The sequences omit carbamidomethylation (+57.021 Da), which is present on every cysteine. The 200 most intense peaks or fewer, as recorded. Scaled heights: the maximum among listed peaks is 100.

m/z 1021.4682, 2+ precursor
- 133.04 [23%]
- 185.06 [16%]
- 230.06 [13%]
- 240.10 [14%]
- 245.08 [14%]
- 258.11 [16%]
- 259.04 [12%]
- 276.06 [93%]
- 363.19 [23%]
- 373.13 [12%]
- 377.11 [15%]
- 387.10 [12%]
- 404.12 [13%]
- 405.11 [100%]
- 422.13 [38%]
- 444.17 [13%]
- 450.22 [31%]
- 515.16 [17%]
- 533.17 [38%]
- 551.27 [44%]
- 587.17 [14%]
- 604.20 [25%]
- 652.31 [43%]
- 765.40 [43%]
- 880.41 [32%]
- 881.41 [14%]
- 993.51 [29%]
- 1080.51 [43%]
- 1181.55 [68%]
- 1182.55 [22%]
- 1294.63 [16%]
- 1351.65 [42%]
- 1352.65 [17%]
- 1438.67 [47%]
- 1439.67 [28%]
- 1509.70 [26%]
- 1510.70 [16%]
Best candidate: CDEQASGLTSLDLTTSSEK (prob. 99%)
PTMs: only the fixed ones
Precursor error: +3.0 ppm
Intensity explained: 57%
Bond coverage: 10 of 18
Protein match: Superkiller complex protein 2 (SKIC2, Q15477)
Protein positions: 579-597
Residues the ladder does not order: C1-D2, S6-S10, L11-D12, S17-K19
Peak annotations:
a1	133.04
int EQ-H2O	240.10
int DE	245.08
int EQ	258.11
b2	276.06
y3	363.19
int DEQ	373.13
a3	377.11
b3-H2O	387.10
b3	405.11
int DEQA	444.17
y4	450.22
b4-H2O	515.16
b4	533.17
y5	551.27
b5-NH3	587.17
b5	604.20
y6	652.31
y7	765.40
y9	993.51

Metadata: organism=Homo sapiens. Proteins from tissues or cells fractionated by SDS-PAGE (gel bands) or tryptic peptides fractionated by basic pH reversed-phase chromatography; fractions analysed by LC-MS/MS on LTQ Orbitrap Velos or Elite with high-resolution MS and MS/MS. Experimental condition: clinical group: histologically normal; time: adult; material: ovary; extract: basic reversed-phase peptide fractionation; method: basic reversed-phase fractionation, LTQ Orbitrap Elite; fraction: 01. Protease for the digest: trypsin. Ions fragmented via HCD.